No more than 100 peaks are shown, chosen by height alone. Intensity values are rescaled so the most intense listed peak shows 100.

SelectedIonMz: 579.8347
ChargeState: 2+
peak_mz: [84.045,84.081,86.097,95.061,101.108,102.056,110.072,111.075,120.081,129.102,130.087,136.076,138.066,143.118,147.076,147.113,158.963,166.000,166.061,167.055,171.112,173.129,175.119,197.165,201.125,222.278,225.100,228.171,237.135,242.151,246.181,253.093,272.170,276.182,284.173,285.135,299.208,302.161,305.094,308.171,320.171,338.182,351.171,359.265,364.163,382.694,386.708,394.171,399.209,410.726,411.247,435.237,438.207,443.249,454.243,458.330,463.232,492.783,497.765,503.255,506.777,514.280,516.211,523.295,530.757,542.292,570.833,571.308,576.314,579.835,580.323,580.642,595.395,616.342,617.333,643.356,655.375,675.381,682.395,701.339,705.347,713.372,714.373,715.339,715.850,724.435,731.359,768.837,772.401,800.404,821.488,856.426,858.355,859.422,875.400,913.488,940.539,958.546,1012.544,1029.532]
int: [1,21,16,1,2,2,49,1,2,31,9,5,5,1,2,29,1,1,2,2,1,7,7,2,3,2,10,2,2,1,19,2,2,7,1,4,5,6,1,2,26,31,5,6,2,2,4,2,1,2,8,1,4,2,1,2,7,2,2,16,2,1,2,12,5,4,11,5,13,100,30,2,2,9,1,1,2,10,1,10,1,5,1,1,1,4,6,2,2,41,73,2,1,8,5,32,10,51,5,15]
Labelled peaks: y1 +K at 147.113; y2 +V at 246.181; y3 +L at 359.265; y4 +V at 458.330; y5 +H at 595.395; y6 +E at 724.435; y7 +P at 821.488; y7(2+) at 411.247; y8 +H at 958.546; y9(2+) +S at 523.295; b2 +LS at 201.125; b3 +H at 338.182; b4 +P at 435.237; b6 +EH at 701.339; b6(2+) at 351.171; b7 +V at 800.404; b8 +L at 913.488; b9(2+) +V at 506.777; y1-H2O at 129.102; y1-NH3 at 130.087; y2-H2O at 228.171; y8-H2O at 940.539; b3-H2O at 320.171; a2 at 173.129; parent-H2O(2+) at 570.833; parent(2+) at 579.835; int(SH) at 225.100; int(HV) at 237.135; int(HPE) at 364.163; int(PEHV) at 463.232; int(PEHVL) at 576.314; int(PEHVLV) at 675.381; imm(E-H2O) at 84.045; imm(K-NH3) at 84.081; imm(L/I) at 86.097; imm(K) at 101.108; imm(E) at 102.056; imm(H) at 110.072; imm(H) isotope at 111.075
Proposed peptide: LSHPEHVLVK
Match confidence: 0.99
Elemental formula: C53H87N15O14
Theoretical neutral mass: 1157.6557 Da
Precursor mass error: -0.7 ppm
Share of listed intensity explained: 75%
Source protein: Coatomer subunit epsilon-1 (At1g30630, Q9SA78)
Protein's organism: Arabidopsis thaliana
Residues whose order the peaks leave open: none

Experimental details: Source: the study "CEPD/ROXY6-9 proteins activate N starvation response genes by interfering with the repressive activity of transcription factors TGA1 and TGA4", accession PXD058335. Taxonomy: Arabidopsis thaliana. Sample conditions: strain: Col-0; material: root; treatment: biotin 150 µM, 1 h; extract: streptavidin pull-down of biotinylated proteins. Proteolysis: trypsin. Instrument used: Q Exactive HF. These are deconvoluted peaks, so an ion of higher charge, the precursor included, can appear at its 1+ m/z.